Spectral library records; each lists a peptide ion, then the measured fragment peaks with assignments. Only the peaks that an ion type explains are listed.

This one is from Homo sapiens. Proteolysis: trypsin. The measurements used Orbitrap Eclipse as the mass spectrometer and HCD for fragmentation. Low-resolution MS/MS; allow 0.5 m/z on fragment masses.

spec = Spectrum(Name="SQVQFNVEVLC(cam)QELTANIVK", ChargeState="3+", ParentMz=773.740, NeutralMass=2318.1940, ions=[(120.1, 426, "imm(F)"), (147.1, 342, "y1"), (216.1, 795, "b2"), (359.1, 340, "y3"), (473.2, 356, "y4"), (588.6, 421, "y10++"), (590.3, 334, "b5"), (645.3, 643, "y6"), (646.3, 330, "y6 13C"), (758.5, 999, "y7"), (803.5, 571, "b7"), (804.4, 384, "b7 13C"), (887.6, 655, "y8"), (888.5, 731, "b15++"), (932.5, 815, "b8"), (1015.7, 764, "y9"), (1175.6, 705, "y10")])
How sure: confident, 99%

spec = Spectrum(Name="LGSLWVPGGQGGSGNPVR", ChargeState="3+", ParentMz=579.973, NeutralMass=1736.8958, ions=[(159.0, 100, "imm(W)"), (175.1, 96, "y1"), (258.1, 58, "b3"), (371.2, 182, "b4 or y3"), (485.3, 70, "y4"), (524.3, 65, "y5-H2O"), (541.9, 999, "y12++"), (557.2, 71, "b5"), (591.4, 87, "y13++"), (611.4, 62, "y6-H2O"), (629.3, 110, "y6"), (638.4, 69, "b6-H2O"), (656.4, 118, "b6"), (686.4, 148, "y7"), (687.4, 68, "y7 13C"), (743.4, 420, "y8"), (744.4, 105, "y8 13C"), (871.5, 56, "y9"), (928.5, 134, "y10"), (985.5, 162, "y11"), (1082.6, 61, "y12")])
How sure: confident, 99%